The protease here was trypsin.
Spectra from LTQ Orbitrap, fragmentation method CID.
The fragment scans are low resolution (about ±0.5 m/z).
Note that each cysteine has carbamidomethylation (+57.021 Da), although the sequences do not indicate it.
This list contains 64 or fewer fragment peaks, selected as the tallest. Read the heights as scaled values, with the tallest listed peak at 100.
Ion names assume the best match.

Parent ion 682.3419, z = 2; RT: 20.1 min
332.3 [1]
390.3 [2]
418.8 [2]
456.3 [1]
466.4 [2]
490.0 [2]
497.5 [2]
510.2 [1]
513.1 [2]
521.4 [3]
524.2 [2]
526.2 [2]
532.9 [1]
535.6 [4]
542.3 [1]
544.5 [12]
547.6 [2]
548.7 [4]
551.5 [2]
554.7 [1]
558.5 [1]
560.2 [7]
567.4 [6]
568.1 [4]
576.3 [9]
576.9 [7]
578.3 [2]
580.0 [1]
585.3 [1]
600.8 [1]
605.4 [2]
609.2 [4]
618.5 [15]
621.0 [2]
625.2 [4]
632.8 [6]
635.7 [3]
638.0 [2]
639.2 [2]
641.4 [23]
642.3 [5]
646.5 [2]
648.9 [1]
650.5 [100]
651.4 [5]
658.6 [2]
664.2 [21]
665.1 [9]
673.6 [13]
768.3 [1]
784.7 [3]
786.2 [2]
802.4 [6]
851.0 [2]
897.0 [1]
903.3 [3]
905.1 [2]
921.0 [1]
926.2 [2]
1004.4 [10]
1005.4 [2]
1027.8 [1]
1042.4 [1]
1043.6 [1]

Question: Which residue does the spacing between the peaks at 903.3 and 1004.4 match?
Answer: The gap equals 101.1 and corresponds to threonine (T), which has a residue mass of 101.0.

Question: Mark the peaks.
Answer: {"560.2": "y4", "576.3": "y9++", "632.8": "y10++", "673.6": "p-H2O++", "786.2": "b7-H2O", "802.4": "y6", "903.3": "y7", "1004.4": "y8", "1005.4": "y8 13C"}

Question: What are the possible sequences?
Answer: VLM(ox)TTLEHTM(ox)R
Probability: 0.99

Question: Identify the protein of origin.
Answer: Elongation initiation factor 2 alpha subunit, putative (Tb03.27C5.290, Q57ZM2), residues 289 to 299.